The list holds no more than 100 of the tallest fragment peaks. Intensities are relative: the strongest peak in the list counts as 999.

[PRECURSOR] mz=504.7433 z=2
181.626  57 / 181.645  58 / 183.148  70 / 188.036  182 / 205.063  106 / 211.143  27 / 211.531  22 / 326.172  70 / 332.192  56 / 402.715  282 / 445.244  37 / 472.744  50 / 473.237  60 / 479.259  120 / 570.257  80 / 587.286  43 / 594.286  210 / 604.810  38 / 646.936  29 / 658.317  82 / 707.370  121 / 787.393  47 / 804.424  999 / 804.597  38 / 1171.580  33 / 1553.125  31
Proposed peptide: GM[Oxidation]PLDFNAK - 0.99
Precursor mass error: -2.5 ppm
Intensity explained: 78%
Cleavages seen: 5 of 8
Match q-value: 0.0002
Protein match: Vacuolar protein sorting/targeting protein VPS10 (PEP1, P32319)
Residues: 827-835
Precursor neutral mass: 1007.472 Da
Termini: one end was not made by the enzyme
Marked peaks: 183.148: int. PL-CO; 205.063: b2; 211.143: int. PL; 326.172: int. PLD; 332.192: y3; 402.715: y7²⁺; 472.744: precursor-CH4SO²⁺; 473.237: int. PLDF; 479.259: y4; 594.286: y5; 658.317: int. PLDFNA; 707.370: y6; 787.393: y7-NH3; 804.424: y7

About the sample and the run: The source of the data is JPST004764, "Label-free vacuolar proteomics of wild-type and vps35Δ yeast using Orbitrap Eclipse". Organism: Saccharomyces cerevisiae. The protease here was trypsin. Fragmentation by HCD; spectra measured on Orbitrap Eclipse.